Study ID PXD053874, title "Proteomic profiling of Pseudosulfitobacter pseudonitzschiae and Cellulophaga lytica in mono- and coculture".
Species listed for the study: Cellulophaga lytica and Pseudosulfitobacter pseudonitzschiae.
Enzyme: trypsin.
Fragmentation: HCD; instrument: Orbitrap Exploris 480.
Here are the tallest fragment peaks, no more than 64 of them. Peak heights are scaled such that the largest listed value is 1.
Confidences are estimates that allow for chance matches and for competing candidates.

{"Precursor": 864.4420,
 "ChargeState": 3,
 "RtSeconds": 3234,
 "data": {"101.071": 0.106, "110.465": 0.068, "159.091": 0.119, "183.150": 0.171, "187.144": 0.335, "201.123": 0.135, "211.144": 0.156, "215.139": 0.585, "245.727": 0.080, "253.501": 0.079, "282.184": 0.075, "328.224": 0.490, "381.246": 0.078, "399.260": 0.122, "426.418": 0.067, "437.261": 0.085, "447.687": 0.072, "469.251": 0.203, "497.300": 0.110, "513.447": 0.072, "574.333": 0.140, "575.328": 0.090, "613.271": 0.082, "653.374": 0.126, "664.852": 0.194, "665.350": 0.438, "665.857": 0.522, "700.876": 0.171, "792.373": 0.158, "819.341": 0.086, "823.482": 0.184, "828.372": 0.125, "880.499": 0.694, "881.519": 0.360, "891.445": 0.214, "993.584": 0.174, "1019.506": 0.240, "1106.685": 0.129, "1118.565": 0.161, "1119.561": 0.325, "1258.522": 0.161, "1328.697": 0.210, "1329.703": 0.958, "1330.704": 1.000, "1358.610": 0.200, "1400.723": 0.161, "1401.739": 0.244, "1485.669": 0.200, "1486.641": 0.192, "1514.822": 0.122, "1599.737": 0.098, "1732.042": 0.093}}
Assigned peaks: immonium Q 101.07 | immonium W 159.09 | y(4) 469.25 | y(10)^2 497.30 | b(5) 613.27 | y(6) 653.37 | y(8) 823.48 | y(9) 880.50 | y(10) 993.58 | y(11) 1106.69 | b(10) 1258.52 | b(12) 1485.67
Putative peptide: [-17.0265]-QVTWDMVHYDVQLIGGIALHQGK - good
Modified residues: cyclisation to pyroglutamate on the N-terminus; Elemental formula: C118H179N31O33S; Calculated mass: 2590.3002 Da; Mass error: +1.5 ppm; Backbone bonds with an ion: 8 of 22; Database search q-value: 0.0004; Protein: Protein translocase subunit SecA (secA, F0RFD6); Location: 166-188; Order not shown by the fragments: Q1-D5, M6-D10, V11-Q12, G16-I17, A18-L19, H20-K23